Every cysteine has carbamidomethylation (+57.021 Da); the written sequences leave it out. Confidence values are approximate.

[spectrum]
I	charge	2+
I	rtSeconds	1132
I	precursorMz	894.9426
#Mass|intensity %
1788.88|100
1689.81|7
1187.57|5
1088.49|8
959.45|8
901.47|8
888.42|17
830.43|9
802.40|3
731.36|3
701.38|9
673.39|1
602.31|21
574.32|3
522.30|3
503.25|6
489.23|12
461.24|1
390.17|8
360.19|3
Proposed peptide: VPYEIVEAPN[Ammonia-loss]GDAYIR (confidence 0.70)
Fragment assignments:
522.30,y4+
888.42,y8+
959.45,y9+
1088.49,y10+
1187.57,y11+
1689.81,y15+
360.19,b3+
489.23,b4+
602.31,b5+
701.38,b6+
830.43,b7+
901.47,b8+
461.24,a4+
574.32,a5+
673.39,a6+
1788.88,precursor+
390.17,PYE internal
503.25,PYEI internal
731.36,PYEIVE internal

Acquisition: Taxon: Akkermansia muciniphila ATCC BAA-835. Sample conditions: strain: ATCC BAA-835; treatment: monoculture; medium: BHI base medium; material: cell pellet; time: 24 h. The digest was prepared with trypsin. The instrument in this experiment was timsTOF Pro.